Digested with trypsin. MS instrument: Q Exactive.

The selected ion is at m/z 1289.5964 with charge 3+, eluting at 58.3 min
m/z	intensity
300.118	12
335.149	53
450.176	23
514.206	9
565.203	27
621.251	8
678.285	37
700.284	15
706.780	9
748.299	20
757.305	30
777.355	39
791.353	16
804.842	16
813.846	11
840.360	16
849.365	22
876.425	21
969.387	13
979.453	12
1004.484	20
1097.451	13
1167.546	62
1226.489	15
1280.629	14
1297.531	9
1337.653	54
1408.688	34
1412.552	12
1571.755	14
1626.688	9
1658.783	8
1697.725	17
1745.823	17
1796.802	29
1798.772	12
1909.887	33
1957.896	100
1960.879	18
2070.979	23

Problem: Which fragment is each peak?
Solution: y2 +C(cam)R 335.149, y3 +D 450.176, y4 +D 565.203, y5 +I 678.285, y6 +V 777.355, y7 +V 876.425, y8 +Q 1004.484, y9 +Y 1167.546, y10 +I 1280.629, y11 +G 1337.653, y12 +A 1408.688, y13 +Y 1571.755, y14 +S 1658.783, y15 +S 1745.823, y17 +PD 1957.896, y17^2+ 979.453, y18 +L 2070.979, b5 514.206, b6 +W 700.284, b7 +G 757.305, b9 +PD 969.387, b11 +GA 1097.451, b12 +E 1226.489, b13 +A 1297.531, b14 +D 1412.552, b14^2+ 706.780, b16 +TL 1626.688, b16^2+ 813.846, b17 +A 1697.725, b17^2+ 849.365, b18 +V 1796.802, b19 +L 1909.887, b15-H2O^2+ 748.299, b16-H2O^2+ 804.842, b17-H2O^2+ 840.360, int. PDS 300.118, int. PDSSYA 621.251

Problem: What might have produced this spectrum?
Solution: TSGHMWGPDGAEADTLAVLPDSSYAGIYQVVIDDC(cam)R
Probability correct: 0.99
Other candidates: none in contention

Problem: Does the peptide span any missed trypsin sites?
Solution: None present.